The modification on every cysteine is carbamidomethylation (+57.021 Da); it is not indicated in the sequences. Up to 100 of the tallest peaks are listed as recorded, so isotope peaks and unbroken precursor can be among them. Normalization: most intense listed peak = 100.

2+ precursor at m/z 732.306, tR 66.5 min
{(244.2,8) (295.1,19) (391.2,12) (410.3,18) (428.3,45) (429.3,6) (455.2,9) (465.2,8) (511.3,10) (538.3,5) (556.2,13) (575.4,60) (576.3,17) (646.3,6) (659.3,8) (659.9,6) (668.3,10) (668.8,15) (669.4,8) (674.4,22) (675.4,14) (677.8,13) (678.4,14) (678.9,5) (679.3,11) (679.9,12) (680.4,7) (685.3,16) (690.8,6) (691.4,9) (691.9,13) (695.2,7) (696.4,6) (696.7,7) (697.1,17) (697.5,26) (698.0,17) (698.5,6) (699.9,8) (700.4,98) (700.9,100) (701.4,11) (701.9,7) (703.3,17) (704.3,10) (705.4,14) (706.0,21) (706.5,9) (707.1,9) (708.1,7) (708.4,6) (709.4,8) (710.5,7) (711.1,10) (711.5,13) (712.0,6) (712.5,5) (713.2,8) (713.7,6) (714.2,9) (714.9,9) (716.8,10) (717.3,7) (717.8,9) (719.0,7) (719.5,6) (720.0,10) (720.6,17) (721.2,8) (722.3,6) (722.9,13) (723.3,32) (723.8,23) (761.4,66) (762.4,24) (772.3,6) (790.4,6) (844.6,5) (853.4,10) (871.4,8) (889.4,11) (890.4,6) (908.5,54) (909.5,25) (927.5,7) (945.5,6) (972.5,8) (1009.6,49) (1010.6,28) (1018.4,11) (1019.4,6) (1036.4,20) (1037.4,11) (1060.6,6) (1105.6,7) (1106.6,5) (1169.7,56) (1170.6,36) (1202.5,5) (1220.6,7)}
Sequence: M[Oxidation]MCTYSVM[Oxidation]PSPK, probability 0.45; else M[Oxidation]M[Oxidation]CTYSVMPSPK, probability 0.25; else MM[Oxidation]CTYSVM[Oxidation]PSPK, probability 0.20
Precursor neutral mass: 1462.597 Da
Annotation for the leading candidate: y2 = 244.2; y4 = 428.3; y5 = 575.4; y6 = 674.4; y7 = 761.4; b5 = 703.3; b6 = 790.4; b7 = 889.4; b8 = 1036.4; b10 = 1220.6; y4-H2O = 410.3; b5-H2O = 685.3; b6-H2O = 772.3; b7-H2O = 871.4; b8-H2O = 1018.4; b10-H2O = 1202.5; parent-H2O^2 = 723.3; y4 M+1 = 429.3; y5 M+1 = 576.3; b5 M+1 = 704.3; y7 M+1 = 762.4; b7 M+1 = 890.4; b8-H2O M+1 = 1019.4; b8 M+1 = 1037.4

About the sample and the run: Experimental condition: organism: marine plankton community; material: particulate biomass on filter; setting: 500 m depth; station: 5. Protein cleavage by trypsin. Acquisition was done on Orbitrap Fusion. Low-resolution MS/MS; allow 0.5 m/z on fragment masses.